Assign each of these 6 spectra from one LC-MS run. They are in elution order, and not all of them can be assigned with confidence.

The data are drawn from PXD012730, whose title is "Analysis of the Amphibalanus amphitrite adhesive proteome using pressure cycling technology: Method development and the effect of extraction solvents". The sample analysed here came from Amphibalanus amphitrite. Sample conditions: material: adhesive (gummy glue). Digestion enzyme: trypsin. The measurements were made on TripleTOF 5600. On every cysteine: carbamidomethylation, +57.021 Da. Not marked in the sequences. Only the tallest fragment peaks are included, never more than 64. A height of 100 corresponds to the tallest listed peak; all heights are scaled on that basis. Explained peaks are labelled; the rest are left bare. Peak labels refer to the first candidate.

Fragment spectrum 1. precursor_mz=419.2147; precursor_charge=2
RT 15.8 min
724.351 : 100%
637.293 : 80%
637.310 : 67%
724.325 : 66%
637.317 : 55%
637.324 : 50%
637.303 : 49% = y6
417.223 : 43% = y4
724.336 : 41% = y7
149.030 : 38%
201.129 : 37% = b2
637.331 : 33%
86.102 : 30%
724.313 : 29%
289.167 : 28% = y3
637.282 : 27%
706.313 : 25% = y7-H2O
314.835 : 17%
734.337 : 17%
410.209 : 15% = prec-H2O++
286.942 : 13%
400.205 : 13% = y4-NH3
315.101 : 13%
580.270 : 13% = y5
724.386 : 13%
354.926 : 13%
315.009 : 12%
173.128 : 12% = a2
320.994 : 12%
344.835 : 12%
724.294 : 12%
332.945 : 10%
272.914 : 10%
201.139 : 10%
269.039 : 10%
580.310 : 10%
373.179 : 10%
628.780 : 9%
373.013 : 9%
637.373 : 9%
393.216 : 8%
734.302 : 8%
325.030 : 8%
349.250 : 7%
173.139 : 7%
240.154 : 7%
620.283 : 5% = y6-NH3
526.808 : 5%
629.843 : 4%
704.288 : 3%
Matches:
1. LSGYQGGR 0.95

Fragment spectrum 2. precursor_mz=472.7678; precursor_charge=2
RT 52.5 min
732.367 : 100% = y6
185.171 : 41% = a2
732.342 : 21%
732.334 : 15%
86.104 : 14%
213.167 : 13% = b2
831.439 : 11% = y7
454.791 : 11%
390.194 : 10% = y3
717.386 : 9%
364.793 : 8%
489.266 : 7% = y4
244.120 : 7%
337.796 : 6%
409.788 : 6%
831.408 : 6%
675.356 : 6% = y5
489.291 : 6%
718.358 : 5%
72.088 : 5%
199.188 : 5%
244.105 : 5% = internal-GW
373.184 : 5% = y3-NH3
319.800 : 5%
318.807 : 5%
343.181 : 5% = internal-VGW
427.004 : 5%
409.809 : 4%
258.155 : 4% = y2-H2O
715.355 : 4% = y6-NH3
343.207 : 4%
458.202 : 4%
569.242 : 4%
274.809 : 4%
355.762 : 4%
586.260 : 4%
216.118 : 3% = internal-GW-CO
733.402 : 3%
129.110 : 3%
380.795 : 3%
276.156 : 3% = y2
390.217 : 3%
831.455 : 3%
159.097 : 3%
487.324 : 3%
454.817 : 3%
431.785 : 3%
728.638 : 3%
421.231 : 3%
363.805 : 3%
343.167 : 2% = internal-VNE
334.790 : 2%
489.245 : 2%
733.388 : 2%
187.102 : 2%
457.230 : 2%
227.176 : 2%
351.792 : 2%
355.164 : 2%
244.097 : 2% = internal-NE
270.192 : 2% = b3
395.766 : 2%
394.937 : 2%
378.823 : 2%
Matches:
1. LVGWVNEK 0.90

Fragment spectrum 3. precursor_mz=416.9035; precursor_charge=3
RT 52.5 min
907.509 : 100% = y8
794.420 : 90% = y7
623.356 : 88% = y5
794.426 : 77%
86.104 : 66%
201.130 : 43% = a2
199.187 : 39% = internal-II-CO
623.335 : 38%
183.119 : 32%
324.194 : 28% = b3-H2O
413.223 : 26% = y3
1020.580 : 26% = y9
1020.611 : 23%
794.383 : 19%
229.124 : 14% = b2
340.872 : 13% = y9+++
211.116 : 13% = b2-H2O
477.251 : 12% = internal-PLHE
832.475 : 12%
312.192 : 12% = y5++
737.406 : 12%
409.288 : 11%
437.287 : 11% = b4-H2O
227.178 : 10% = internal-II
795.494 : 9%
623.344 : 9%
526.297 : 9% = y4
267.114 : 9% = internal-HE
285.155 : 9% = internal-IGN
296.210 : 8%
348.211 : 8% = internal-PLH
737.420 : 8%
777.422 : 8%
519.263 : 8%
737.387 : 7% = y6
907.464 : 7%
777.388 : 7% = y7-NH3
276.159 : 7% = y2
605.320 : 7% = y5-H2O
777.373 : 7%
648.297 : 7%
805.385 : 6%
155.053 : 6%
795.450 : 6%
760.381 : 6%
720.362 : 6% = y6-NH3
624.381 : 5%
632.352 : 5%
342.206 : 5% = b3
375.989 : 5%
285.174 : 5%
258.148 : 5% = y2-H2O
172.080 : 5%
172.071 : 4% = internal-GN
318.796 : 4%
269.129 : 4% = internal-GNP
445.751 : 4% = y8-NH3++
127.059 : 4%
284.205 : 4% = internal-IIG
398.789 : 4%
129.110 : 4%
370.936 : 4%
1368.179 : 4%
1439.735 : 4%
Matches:
1. EVIIGNPLHEK 0.99

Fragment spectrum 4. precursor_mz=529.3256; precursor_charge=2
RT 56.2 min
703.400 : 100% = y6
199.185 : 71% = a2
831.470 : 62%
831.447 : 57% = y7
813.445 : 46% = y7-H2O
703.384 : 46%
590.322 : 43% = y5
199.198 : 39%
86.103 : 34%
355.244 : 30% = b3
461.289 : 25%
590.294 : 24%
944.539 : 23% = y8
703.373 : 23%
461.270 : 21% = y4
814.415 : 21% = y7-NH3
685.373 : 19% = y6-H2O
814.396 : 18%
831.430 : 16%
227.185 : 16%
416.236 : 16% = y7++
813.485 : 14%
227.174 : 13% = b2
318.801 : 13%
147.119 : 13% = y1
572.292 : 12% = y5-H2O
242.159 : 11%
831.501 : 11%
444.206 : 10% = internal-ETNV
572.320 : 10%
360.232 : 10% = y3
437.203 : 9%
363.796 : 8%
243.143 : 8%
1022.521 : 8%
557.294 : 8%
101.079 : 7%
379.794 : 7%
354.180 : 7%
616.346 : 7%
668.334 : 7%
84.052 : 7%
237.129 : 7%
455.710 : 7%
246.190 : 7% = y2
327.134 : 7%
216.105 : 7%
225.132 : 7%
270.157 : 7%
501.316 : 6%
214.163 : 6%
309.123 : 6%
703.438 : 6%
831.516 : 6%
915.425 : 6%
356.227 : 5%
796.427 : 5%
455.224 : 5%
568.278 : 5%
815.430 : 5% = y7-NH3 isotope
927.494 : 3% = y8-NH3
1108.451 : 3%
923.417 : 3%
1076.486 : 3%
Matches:
1. LLQLETNVK 0.98

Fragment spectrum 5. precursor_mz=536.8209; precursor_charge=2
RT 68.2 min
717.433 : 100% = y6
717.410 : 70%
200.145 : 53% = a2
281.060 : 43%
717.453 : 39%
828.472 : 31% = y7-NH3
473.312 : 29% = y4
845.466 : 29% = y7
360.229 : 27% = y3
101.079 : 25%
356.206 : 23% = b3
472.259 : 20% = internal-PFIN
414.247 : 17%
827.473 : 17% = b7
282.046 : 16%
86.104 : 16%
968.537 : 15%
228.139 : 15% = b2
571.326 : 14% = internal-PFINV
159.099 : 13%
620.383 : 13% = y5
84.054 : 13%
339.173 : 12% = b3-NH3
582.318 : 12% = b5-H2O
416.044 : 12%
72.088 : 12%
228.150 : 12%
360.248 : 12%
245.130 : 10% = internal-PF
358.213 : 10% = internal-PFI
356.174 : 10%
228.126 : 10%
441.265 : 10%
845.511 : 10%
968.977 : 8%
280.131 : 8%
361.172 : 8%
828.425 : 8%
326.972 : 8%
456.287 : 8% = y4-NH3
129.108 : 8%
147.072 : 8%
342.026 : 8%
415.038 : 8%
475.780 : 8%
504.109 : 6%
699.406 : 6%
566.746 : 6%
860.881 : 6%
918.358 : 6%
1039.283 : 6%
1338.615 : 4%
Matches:
1. NLQPFINVK 0.95

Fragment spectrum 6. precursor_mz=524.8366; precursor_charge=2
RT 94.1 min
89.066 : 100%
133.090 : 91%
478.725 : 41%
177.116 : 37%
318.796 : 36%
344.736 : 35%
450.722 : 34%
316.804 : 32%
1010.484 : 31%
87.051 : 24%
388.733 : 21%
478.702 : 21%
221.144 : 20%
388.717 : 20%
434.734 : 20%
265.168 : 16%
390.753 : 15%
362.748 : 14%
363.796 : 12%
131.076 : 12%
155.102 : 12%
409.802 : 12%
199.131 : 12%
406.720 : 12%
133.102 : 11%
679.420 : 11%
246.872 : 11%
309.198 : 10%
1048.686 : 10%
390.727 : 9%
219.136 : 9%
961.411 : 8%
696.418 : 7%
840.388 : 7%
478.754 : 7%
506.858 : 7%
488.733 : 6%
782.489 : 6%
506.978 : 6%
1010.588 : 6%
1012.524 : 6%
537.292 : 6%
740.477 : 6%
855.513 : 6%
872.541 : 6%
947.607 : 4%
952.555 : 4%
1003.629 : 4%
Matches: none found